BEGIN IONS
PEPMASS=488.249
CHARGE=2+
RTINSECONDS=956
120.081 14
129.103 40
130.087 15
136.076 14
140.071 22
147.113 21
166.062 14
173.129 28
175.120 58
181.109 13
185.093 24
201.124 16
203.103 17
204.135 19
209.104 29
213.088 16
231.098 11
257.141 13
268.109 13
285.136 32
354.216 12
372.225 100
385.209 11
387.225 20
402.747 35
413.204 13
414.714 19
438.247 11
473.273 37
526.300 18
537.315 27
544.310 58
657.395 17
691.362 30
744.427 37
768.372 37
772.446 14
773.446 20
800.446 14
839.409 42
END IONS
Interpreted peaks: 147.113 (y1 +K) | 691.362 (y7) | 414.714 (y8++ +H) | 285.136 (b2 +FH) | 129.103 (y1-H2O) | 130.087 (y1-NH3) | 257.141 (a2) | 120.081 (immonium F)
Best match: FHSLDAASK (0.90)
Mods: none
Elemental formula: C43H66N12O14
Theoretical neutral mass: 974.4821 Da
Backbone bonds with an ion: 3 of 8
Protein: Centrosome-associated protein ALMS1 (ALMS1, Q8TCU4)
Organism: Homo sapiens

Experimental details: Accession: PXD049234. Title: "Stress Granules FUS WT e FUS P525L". Origin (species): Homo sapiens. Cleavage enzyme: trypsin. Mass spectrometer Orbitrap Exploris 480, fragmentation HCD.